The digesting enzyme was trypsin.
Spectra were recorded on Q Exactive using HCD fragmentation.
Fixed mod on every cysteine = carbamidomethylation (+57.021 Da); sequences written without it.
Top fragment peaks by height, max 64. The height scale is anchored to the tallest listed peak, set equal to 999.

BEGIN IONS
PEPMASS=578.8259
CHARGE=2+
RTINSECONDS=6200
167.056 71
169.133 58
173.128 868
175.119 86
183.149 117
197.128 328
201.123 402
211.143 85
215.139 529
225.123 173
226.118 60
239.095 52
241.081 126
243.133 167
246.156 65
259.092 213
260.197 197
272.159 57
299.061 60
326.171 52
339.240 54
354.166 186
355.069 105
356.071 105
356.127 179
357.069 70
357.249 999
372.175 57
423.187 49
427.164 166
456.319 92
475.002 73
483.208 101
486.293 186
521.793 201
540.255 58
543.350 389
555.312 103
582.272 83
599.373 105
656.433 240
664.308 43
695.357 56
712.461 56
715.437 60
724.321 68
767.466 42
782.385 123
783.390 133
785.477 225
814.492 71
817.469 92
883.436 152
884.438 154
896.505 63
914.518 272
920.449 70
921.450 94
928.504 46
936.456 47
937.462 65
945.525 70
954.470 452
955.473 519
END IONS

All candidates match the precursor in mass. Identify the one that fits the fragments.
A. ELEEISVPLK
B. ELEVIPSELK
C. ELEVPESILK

Option A. Compare the matched b and y ions: 9 for A, 5 for B and 5 for C.

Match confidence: 99%
What each peak is: 215.139 a2, 225.123 b2-H2O, 243.133 b2, 260.197 y2, 339.240 y3-H2O, 354.166 b3-H2O, 357.249 y3, 372.175 b3, 456.319 y4, 483.208 b4-H2O, 543.350 y5, 656.433 y6, 767.466 y7-H2O, 782.385 b7-H2O, 785.477 y7, 896.505 y8-H2O, 914.518 y8
Apparently also in the isolation window: TVATSIEMFR/2 at m/z 577.80, with 175.119 y1, 201.123 b2, 272.159 b3, 582.272 y4, 695.357 y5, 883.436 y7, 954.470 y8